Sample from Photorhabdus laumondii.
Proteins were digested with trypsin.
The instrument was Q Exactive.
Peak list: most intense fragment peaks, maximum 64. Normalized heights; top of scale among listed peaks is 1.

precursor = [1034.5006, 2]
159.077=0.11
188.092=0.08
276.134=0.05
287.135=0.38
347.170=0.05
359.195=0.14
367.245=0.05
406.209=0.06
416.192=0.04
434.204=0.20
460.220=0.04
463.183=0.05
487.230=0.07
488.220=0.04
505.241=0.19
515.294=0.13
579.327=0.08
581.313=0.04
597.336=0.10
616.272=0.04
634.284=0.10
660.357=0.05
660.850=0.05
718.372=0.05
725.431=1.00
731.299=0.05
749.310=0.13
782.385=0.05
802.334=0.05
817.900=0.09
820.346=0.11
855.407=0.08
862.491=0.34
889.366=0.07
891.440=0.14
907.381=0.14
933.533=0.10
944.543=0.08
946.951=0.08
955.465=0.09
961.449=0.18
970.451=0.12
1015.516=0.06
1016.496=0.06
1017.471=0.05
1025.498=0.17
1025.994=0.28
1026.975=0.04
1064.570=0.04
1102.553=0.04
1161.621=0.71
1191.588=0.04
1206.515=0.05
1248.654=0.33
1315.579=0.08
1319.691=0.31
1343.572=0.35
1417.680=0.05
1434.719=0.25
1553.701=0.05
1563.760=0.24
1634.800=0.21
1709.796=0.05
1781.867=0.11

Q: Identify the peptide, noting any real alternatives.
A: SAQFAEDASPMAHPIRPDK (confidence 0.99)

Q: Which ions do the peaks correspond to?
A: 159.077 is b2 | 276.134 is int QF | 287.135 is b3 | 347.170 is int AQF | 359.195 is y3 | 367.245 is int PIR | 406.209 is a4 | 416.192 is b4-H2O | 434.204 is b4 | 463.183 is int FAED | 487.230 is b5-H2O | 505.241 is b5 | 515.294 is y4 | 579.327 is int PIRPD | 581.313 is y10++ | 616.272 is b6-H2O | 634.284 is b6 | 725.431 is y6 | 731.299 is b7-H2O | 749.310 is b7 | 782.385 is y14++ | 802.334 is b8-H2O | 817.900 is y15++ | 820.346 is b8 | 855.407 is b16++ | 862.491 is y7 | 889.366 is b9-H2O | 891.440 is y16++ | 907.381 is b9 | 933.533 is y8 | 946.951 is y17-NH3++ | 955.465 is y17++ | 961.449 is b18++ | 1025.498 is parent-H2O++ | 1025.994 is parent-NH3++ | 1064.570 is y9 | 1161.621 is y10 | 1206.515 is b12 | 1248.654 is y11 | 1315.579 is a13 | 1319.691 is y12 | 1343.572 is b13 | 1417.680 is y13-NH3 | 1434.719 is y13 | 1553.701 is b15 | 1563.760 is y14 | 1634.800 is y15 | 1709.796 is b16 | 1781.867 is y16

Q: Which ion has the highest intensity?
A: The peak at m/z 725.431 is y6: the last 6 residues (PIRPDK), charge 1+.